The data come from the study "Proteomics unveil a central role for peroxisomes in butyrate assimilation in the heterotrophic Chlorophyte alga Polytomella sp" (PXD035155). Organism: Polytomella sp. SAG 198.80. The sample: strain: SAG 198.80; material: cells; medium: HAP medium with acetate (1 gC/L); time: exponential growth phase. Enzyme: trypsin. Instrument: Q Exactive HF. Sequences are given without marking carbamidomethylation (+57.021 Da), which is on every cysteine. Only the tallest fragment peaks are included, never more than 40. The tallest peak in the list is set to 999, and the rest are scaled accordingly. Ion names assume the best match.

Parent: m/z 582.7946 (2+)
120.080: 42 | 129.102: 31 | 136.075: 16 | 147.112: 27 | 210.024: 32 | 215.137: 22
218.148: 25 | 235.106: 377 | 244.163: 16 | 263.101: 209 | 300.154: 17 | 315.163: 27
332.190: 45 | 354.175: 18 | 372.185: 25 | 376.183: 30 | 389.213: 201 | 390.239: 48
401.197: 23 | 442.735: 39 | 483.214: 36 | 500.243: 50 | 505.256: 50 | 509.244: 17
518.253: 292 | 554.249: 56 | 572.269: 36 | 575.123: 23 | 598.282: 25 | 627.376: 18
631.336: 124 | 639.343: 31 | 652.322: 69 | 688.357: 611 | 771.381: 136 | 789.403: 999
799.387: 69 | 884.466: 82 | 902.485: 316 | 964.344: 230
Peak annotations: 120.08 immonium F, 129.10 y1-18, 147.11 y1, 215.14 int. LT, 218.15 y2, 235.11 a2, 263.10 b2, 300.15 int. GIE, 315.16 y3-17, 332.19 y3, 372.19 y4-17, 376.18 b3, 389.21 y4, 401.20 int. TGIE, 500.24 y5-18, 518.25 y5, 631.34 y6, 688.36 y7, 789.40 y8, 902.49 y9
Interpretation: DFLTGIEGNAK
ID confidence: 0.99
PTMs: none; Molecular formula: C51H81N13O18; Calculated monoisotopic mass: 1163.5823 Da; Explained intensity: 77%; Bond coverage: 9 of 10; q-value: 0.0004; Measured neutral mass: 1163.575 Da; Order not fixed by the main ion series: D1-F2